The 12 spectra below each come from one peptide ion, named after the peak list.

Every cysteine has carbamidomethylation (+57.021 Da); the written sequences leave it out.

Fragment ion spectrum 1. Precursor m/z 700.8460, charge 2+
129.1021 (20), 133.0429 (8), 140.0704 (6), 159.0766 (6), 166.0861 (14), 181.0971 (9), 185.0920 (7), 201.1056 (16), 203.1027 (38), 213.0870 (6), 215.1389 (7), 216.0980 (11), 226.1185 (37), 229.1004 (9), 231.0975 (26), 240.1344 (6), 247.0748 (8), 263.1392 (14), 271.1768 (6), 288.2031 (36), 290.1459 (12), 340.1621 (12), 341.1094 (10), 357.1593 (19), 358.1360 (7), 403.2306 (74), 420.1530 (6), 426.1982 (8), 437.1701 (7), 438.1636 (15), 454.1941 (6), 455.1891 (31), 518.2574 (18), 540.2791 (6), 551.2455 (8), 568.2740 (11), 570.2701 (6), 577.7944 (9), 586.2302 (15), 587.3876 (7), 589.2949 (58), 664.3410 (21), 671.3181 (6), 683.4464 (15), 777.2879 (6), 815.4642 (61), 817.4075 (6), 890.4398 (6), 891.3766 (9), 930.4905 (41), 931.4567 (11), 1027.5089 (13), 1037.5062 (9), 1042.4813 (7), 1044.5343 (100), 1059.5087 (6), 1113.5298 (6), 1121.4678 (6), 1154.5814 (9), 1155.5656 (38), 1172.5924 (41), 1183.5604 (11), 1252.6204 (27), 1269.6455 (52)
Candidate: MPQNDILADDRL
Reliability: 0.98
Explained peaks: 201.1056 = a2 | 226.1185 = int. PQ | 229.1004 = b2 | 271.1768 = y2-NH3 | 288.2031 = y2 | 340.1621 = int. PQN | 357.1593 = b3 | 358.1360 = int. QND | 403.2306 = y3 | 455.1891 = int. PQND | 518.2574 = y4 | 568.2740 = int. PQNDI | 577.7944 = y10-H2O^2 | 586.2302 = b5 | 589.2949 = y5 | 815.4642 = y7 | 930.4905 = y8 | 1027.5089 = y9-NH3 | 1044.5343 = y9 | 1154.5814 = y10-H2O | 1155.5656 = y10-NH3 | 1172.5924 = y10 | 1252.6204 = y11-NH3 | 1269.6455 = y11

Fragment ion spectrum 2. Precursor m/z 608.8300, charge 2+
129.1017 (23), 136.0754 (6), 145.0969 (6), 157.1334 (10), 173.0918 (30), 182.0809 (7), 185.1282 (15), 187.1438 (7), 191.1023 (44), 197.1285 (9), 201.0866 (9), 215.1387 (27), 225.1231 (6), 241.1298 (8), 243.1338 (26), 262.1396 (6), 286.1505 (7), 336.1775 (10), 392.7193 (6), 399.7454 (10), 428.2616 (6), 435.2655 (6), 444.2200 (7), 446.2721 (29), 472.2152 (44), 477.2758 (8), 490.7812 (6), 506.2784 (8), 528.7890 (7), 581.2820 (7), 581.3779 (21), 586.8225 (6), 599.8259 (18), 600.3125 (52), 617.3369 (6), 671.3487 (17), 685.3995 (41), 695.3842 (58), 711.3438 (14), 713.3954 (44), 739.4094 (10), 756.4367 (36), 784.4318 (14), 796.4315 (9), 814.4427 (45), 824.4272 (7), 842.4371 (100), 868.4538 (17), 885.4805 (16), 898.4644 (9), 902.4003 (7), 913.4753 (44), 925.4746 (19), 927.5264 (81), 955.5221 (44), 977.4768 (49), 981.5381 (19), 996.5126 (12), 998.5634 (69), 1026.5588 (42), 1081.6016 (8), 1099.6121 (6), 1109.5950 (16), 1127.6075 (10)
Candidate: REGEKIELATA
Reliability: 0.99
Explained peaks: 173.0918 = y2-H2O | 191.1023 = y2 | 262.1396 = y3 | 286.1505 = b2 | 444.2200 = a4 | 472.2152 = b4 | 599.8259 = precursor-H2O^2 | 600.3125 = b5 | 685.3995 = a6 | 695.3842 = b6-H2O | 713.3954 = b6 | 814.4427 = a7 | 824.4272 = b7-H2O | 842.4371 = b7 | 927.5264 = a8 | 955.5221 = b8 | 998.5634 = a9 | 1026.5588 = b9 | 1099.6121 = a10 | 1109.5950 = b10-H2O | 1127.6075 = b10

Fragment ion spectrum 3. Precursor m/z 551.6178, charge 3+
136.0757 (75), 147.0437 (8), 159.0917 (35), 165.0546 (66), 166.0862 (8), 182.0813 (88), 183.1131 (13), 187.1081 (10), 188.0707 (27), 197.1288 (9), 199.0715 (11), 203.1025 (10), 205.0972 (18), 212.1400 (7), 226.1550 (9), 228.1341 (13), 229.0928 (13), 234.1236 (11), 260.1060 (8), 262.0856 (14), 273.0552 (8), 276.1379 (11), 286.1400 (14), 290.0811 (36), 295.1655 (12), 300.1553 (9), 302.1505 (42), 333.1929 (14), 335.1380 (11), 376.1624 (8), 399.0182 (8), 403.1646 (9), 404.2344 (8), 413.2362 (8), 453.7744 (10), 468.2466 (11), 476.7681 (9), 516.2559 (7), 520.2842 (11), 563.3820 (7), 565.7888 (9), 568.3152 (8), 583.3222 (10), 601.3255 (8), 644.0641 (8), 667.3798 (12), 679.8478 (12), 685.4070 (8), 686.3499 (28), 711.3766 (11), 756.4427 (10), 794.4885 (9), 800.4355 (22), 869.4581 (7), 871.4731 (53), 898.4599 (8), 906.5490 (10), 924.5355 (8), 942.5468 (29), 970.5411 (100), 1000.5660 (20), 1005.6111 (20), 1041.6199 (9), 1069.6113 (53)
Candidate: KM[Oxidation]KPALADVVCEIY
Reliability: 0.99
Explained peaks: 136.0757 = imm Y | 182.0813 = y1 | 212.1400 = b2-CH4SO | 276.1379 = b2 | 286.1400 = int. ADV | 295.1655 = y2 | 300.1553 = int. LAD | 403.1646 = int. CEI | 404.2344 = b3 | 468.2466 = int. PALAD | 476.7681 = b9-H2O^2 | 679.8478 = b12^2 | 685.4070 = b6 | 756.4427 = b7 | 871.4731 = b8 | 942.5468 = a9 | 970.5411 = b9 | 1005.6111 = b10-CH4SO | 1041.6199 = a10 | 1069.6113 = b10

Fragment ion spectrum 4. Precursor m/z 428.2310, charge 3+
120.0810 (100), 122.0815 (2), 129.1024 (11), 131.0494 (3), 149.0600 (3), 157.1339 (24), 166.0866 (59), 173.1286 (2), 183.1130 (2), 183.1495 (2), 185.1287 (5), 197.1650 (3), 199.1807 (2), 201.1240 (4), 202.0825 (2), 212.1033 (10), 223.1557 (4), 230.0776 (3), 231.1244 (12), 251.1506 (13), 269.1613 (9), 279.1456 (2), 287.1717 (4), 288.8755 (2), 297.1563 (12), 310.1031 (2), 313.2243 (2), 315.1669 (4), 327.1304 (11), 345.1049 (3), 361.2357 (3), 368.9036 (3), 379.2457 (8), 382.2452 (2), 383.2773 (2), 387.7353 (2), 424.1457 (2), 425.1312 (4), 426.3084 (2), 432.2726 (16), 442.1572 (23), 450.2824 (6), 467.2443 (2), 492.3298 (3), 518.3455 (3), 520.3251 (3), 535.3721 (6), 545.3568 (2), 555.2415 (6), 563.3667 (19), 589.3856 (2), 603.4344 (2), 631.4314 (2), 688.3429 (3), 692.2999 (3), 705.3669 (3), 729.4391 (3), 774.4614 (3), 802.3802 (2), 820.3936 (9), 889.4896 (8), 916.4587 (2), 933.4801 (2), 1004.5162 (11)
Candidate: ALKHLPNDDLF
Reliability: 0.99
Explained peaks: 120.0810 = imm F | 157.1339 = a2 | 166.0866 = y1 | 185.1287 = b2 | 202.0825 = int. ND-CO | 212.1033 = int. PN | 223.1557 = int. HL-CO | 230.0776 = int. ND | 251.1506 = int. HL | 313.2243 = b3 | 327.1304 = int. PND | 345.1049 = int. NDD | 379.2457 = int. LKH | 387.7353 = b7^2 | 432.2726 = b4-H2O | 442.1572 = int. PNDD | 450.2824 = b4 | 492.3298 = int. LKHL | 535.3721 = a5 | 545.3568 = b5-H2O | 555.2415 = int. PNDDL | 563.3667 = b5 | 774.4614 = b7 | 889.4896 = b8 | 1004.5162 = b9

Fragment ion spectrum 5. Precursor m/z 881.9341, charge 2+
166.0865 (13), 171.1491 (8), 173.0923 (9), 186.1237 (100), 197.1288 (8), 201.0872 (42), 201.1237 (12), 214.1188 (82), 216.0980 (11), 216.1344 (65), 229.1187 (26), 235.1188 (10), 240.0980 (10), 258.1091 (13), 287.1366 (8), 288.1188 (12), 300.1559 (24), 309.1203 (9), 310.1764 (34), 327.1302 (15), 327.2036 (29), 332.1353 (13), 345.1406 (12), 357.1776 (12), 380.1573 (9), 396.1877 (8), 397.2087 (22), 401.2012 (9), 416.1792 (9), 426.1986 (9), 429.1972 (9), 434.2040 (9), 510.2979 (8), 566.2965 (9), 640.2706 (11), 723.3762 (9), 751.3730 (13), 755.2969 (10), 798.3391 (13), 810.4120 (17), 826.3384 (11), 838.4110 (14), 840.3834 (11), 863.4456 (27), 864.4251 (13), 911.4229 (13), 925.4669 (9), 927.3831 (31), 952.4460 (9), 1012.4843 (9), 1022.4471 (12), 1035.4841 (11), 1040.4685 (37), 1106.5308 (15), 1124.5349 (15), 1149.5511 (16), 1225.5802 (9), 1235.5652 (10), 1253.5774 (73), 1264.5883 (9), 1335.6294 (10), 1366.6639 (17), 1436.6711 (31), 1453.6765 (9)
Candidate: NVITADHSNTAEISKY
Reliability: 0.99
Explained peaks: 173.0923 = int. TA | 186.1237 = a2 | 201.0872 = int. AE | 201.1237 = int. IS | 214.1188 = b2 | 216.0980 = int. NT | 216.1344 = int. SK | 287.1366 = int. NTA | 288.1188 = int. TAD | 310.1764 = y2 | 327.2036 = b3 | 397.2087 = y3 | 401.2012 = int. ITAD | 416.1792 = int. NTAE | 510.2979 = y4 | 723.3762 = a7 | 751.3730 = b7 | 810.4120 = a8 | 838.4110 = b8 | 925.4669 = y8 | 952.4460 = b9 | 1012.4843 = y9 | 1035.4841 = b10-H2O | 1106.5308 = b11-H2O | 1124.5349 = b11 | 1149.5511 = y10 | 1225.5802 = a12 | 1235.5652 = b12-H2O | 1253.5774 = b12 | 1264.5883 = y11 | 1335.6294 = y12 | 1366.6639 = b13 | 1436.6711 = y13 | 1453.6765 = b14

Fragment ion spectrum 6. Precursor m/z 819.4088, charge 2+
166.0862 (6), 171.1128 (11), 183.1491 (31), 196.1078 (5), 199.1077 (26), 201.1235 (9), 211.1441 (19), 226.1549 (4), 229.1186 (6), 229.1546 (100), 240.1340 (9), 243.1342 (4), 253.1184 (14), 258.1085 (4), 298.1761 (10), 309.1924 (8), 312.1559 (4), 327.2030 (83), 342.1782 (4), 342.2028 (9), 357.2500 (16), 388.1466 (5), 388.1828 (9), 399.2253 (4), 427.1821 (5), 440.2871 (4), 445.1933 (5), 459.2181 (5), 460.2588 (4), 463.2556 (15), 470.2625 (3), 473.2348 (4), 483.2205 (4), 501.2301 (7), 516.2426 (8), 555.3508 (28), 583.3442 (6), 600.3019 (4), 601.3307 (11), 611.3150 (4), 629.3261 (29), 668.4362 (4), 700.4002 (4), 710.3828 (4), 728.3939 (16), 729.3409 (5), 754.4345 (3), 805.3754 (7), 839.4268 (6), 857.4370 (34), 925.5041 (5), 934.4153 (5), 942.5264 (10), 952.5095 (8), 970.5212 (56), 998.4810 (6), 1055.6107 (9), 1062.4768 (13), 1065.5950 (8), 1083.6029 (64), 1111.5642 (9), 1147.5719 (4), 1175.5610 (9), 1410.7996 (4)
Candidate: KM[Oxidation]ALSEEEQLPISF
Reliability: 0.90
Explained peaks: 166.0862 = y1 | 253.1184 = y2 | 460.2588 = b4 | 463.2556 = y4 | 805.3754 = b7 | 934.4153 = b8 | 998.4810 = b9-CH4SO | 1062.4768 = b9 | 1111.5642 = b10-CH4SO | 1147.5719 = a10 | 1175.5610 = b10

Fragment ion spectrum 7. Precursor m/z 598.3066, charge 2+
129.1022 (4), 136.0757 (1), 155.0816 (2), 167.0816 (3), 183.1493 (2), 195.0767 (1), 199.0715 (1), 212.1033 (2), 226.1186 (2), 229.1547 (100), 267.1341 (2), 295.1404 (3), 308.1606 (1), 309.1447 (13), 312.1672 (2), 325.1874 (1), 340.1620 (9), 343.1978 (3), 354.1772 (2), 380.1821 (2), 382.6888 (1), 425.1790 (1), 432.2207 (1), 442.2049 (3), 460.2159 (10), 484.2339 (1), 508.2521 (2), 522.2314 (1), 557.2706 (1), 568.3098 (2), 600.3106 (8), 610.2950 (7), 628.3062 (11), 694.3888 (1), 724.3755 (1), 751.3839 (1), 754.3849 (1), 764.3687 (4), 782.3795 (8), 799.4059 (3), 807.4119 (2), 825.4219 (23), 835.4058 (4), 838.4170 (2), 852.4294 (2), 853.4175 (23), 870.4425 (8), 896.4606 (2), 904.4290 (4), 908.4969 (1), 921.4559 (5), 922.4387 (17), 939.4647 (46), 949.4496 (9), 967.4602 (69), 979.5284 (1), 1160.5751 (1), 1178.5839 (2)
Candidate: ESSRPAPGANPL
Reliability: 0.99
Explained peaks: 155.0816 = int. PG | 199.0715 = b2-H2O | 212.1033 = int. NP | 226.1186 = int. APG | 229.1547 = y2 | 325.1874 = y3-H2O | 340.1620 = int. PGAN | 343.1978 = y3 | 354.1772 = b7-H2O^2 | 382.6888 = b8-H2O^2 | 432.2207 = a4 | 442.2049 = b4-H2O | 460.2159 = b4 | 484.2339 = b10^2 | 508.2521 = int. PAPGAN | 557.2706 = b5 | 568.3098 = y6 | 600.3106 = a6 | 610.2950 = b6-H2O | 628.3062 = b6 | 754.3849 = a8 | 764.3687 = b8-H2O | 782.3795 = b8 | 825.4219 = a9 | 835.4058 = b9-H2O | 853.4175 = b9 | 939.4647 = a10 | 949.4496 = b10-H2O | 967.4602 = b10 | 979.5284 = y10

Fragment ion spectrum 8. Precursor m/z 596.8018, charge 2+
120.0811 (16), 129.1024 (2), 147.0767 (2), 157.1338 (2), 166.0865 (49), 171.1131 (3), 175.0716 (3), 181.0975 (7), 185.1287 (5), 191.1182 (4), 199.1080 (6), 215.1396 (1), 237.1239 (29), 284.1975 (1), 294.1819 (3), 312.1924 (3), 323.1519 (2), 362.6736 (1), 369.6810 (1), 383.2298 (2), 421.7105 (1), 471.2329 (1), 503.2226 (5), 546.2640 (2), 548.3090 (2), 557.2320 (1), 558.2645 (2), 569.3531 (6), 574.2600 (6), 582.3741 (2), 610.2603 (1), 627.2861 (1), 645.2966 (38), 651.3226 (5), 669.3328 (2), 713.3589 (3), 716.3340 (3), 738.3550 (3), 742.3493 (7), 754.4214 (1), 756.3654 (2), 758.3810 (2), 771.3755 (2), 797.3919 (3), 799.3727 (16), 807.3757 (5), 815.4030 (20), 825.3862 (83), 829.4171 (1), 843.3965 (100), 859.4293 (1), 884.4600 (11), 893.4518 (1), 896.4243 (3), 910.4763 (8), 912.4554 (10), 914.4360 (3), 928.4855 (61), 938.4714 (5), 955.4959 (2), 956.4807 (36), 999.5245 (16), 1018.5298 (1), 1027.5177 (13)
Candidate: SSGDRAAPTIAF
Reliability: 0.99
Explained peaks: 120.0811 = imm F | 147.0767 = a2 | 157.1338 = int. IA-CO | 166.0865 = y1 | 171.1131 = int. PT-CO | 175.0716 = b2 | 181.0975 = int. PT-H2O | 185.1287 = int. IA | 199.1080 = int. PT | 215.1396 = int. TI | 237.1239 = y2 | 294.1819 = int. PTI-H2O | 312.1924 = int. PTI | 323.1519 = b7^2 | 362.6736 = b8-H2O^2 | 383.2298 = int. APTI | 503.2226 = b5 | 546.2640 = a6 | 548.3090 = y5 | 557.2320 = b6-NH3 | 574.2600 = b6 | 627.2861 = b7-H2O | 645.2966 = b7 | 742.3493 = b8 | 815.4030 = a9 | 825.3862 = b9-H2O | 843.3965 = b9 | 928.4855 = a10 | 938.4714 = b10-H2O | 956.4807 = b10 | 999.5245 = a11 | 1018.5298 = y10 | 1027.5177 = b11

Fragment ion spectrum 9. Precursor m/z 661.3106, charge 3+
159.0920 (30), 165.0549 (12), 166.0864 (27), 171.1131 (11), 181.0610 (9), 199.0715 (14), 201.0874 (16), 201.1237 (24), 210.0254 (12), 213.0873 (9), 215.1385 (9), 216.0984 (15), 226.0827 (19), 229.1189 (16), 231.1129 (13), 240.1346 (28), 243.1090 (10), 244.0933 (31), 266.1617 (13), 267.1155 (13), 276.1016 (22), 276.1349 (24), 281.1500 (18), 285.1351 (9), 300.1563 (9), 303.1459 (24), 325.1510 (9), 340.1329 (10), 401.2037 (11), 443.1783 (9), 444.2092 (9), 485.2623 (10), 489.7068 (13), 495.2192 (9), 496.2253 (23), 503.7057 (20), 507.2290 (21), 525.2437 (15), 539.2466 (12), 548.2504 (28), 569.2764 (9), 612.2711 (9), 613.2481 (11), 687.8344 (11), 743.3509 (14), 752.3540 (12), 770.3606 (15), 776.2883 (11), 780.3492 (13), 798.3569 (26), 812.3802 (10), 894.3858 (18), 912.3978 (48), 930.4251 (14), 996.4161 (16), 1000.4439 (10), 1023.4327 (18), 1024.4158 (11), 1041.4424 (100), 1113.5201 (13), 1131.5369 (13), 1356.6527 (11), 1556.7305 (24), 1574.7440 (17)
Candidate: EDEKEKAGMIKDEANQF
Reliability: 0.90
Explained peaks: 166.0864 = y1 | 276.1349 = y2-H2O | 444.2092 = b8^2 | 613.2481 = b5-H2O | 687.8344 = b12^2 | 743.3509 = b13-H2O^2 | 752.3540 = b13^2 | 812.3802 = b7-H2O | 1000.4439 = b9-H2O | 1113.5201 = b10-H2O | 1131.5369 = b10 | 1356.6527 = b12-H2O | 1556.7305 = b14-H2O | 1574.7440 = b14

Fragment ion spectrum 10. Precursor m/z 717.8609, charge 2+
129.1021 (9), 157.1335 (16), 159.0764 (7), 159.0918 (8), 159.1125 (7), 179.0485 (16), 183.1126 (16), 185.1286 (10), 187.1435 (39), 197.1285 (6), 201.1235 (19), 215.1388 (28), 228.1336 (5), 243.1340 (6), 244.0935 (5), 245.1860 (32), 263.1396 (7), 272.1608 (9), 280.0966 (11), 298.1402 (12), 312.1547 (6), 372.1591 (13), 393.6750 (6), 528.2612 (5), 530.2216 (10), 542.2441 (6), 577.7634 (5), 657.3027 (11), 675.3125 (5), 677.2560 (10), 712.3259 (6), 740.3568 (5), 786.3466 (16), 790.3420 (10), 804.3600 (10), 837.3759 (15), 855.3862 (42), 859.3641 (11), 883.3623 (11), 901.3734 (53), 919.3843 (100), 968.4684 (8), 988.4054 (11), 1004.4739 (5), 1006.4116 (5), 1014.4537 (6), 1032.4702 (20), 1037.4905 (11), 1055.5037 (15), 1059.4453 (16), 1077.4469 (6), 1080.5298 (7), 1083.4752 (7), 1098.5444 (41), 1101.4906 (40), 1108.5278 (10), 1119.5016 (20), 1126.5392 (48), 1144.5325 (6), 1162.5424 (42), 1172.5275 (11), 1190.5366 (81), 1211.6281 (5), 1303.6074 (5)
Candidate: EIM[Oxidation]REEDISAIL
Reliability: 0.99
Explained peaks: 157.1335 = int. AI-CO | 159.0764 = int. SA | 183.1126 = int. IS-H2O | 185.1286 = int. AI | 201.1235 = int. IS | 215.1388 = a2 | 243.1340 = b2 | 245.1860 = y2 | 272.1608 = int. ISA | 372.1591 = b3-H2O | 393.6750 = b6-H2O^2 | 528.2612 = b4-H2O | 530.2216 = int. REED | 657.3027 = b5-H2O | 675.3125 = b5 | 740.3568 = b6-CH4SO | 786.3466 = b6-H2O | 804.3600 = b6 | 855.3862 = b7-CH4SO | 901.3734 = b7-H2O | 919.3843 = b7 | 968.4684 = b8-CH4SO | 1004.4739 = a8 | 1014.4537 = b8-H2O | 1032.4702 = b8 | 1055.5037 = b9-CH4SO | 1101.4906 = b9-H2O | 1119.5016 = b9 | 1126.5392 = b10-CH4SO | 1162.5424 = a10 | 1172.5275 = b10-H2O | 1190.5366 = b10

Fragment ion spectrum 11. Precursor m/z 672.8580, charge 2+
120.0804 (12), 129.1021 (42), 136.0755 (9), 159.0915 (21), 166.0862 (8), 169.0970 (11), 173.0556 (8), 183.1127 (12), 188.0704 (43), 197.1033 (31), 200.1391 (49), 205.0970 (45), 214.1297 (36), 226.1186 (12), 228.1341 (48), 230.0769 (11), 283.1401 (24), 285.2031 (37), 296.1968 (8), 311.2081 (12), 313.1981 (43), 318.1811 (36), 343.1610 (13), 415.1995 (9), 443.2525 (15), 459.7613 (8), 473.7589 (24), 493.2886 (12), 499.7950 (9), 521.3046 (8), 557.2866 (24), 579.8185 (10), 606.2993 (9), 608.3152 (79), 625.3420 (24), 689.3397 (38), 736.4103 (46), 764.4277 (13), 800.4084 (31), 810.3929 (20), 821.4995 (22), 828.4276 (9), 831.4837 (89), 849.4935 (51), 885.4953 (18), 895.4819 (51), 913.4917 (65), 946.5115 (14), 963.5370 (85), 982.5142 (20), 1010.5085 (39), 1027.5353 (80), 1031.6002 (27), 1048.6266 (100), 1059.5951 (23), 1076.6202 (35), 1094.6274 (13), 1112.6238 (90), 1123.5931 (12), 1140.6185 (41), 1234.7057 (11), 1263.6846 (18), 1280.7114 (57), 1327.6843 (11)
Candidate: GRVPM[Oxidation]DKLNLW
Reliability: 0.99
Explained peaks: 159.0915 = imm W | 197.1033 = b2-NH3 | 205.0970 = y1 | 214.1297 = b2 | 285.2031 = a3 | 313.1981 = b3 | 318.1811 = y2 | 415.1995 = y3-NH3 | 493.2886 = b5-CH4SO | 557.2866 = b5 | 608.3152 = b6-CH4SO | 736.4103 = b7-CH4SO | 800.4084 = b7 | 849.4935 = b8-CH4SO | 885.4953 = a8 | 895.4819 = b8-H2O | 913.4917 = b8 | 963.5370 = b9-CH4SO | 1010.5085 = b9-NH3 | 1027.5353 = b9 | 1076.6202 = b10-CH4SO | 1112.6238 = a10 | 1123.5931 = b10-NH3 | 1140.6185 = b10

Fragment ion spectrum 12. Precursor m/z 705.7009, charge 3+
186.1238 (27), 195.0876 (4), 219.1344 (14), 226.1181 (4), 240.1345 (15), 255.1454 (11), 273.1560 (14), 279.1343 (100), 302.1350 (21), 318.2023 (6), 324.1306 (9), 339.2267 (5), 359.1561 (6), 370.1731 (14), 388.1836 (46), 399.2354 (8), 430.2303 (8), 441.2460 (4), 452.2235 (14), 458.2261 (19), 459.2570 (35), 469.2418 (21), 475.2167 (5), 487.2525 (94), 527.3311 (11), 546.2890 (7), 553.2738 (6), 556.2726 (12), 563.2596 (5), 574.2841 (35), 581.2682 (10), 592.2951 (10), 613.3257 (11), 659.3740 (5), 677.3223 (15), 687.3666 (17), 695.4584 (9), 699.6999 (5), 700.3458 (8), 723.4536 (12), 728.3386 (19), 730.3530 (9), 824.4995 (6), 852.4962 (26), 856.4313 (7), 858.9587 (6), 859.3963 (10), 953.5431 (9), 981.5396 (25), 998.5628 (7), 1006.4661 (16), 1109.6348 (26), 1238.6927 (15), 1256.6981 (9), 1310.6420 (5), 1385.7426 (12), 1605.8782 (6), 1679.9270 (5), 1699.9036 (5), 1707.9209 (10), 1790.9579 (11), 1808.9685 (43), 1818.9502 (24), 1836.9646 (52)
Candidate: ELRKPVEEKFEKEGHPY
Reliability: 0.99
Explained peaks: 279.1343 = y2 | 324.1306 = int. EGH | 399.2354 = b3 | 452.2235 = int. KEGH | 527.3311 = b4 | 695.4584 = a6 | 699.6999 = precursor-H2O^3 | 723.4536 = b6 | 730.3530 = y6 | 824.4995 = a7 | 852.4962 = b7 | 859.3963 = y7 | 953.5431 = a8 | 981.5396 = b8 | 1006.4661 = y8 | 1109.6348 = b9 | 1238.6927 = b10-H2O | 1256.6981 = b10 | 1385.7426 = b11 | 1699.9036 = b14 | 1808.9685 = a15 | 1818.9502 = b15-H2O | 1836.9646 = b15

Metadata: Derived from Caenorhabditis elegans. The sample was digested using chymotrypsin.